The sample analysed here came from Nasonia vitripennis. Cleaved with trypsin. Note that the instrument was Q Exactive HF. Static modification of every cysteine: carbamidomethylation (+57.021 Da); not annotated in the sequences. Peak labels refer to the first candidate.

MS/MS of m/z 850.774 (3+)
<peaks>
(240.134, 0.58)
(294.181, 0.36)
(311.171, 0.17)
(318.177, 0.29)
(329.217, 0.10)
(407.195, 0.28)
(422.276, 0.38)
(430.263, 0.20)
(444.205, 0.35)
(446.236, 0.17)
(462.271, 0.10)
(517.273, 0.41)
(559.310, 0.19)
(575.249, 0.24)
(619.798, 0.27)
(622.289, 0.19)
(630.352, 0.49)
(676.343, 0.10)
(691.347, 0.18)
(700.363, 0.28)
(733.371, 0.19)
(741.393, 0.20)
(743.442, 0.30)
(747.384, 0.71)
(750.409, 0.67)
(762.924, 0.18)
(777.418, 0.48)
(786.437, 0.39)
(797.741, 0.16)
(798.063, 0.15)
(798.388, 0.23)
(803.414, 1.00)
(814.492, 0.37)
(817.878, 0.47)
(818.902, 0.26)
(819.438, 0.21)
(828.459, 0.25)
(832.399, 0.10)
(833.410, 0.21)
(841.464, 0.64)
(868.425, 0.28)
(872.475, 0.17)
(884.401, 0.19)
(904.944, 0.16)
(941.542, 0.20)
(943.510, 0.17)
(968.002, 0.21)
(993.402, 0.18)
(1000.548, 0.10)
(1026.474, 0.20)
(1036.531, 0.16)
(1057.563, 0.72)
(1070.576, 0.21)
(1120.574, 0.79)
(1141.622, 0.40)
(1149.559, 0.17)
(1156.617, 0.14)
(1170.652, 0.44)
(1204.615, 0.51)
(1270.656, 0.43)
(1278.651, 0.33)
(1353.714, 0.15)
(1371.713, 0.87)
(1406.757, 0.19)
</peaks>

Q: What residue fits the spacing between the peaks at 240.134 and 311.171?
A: For a gap of 71.037, the match is alanine (A), with residue mass 71.037.

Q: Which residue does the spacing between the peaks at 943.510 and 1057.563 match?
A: Gap 114.053: asparagine (N), residue mass 114.043.

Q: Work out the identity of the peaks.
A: 318.18 -> y3 | 446.24 -> y4 | 517.27 -> y5 | 630.35 -> y6 | 743.44 -> y7 | 943.51 -> y9 | 1057.56 -> y10 | 1170.65 -> y11 | 762.92 -> y14++ | 968.00 -> y18++ | 1036.53 -> y19++ | 1120.57 -> y21++ | 1204.62 -> y23++ | 803.41 -> y23+++ | 240.13 -> b3 | 311.17 -> b4 | 1026.47 -> b11 | 747.38 -> b15++

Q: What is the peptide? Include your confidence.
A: AAPAPAHHDASPEKLNEAIIAQGNK
Probability correct: 99%
Not ruled out: -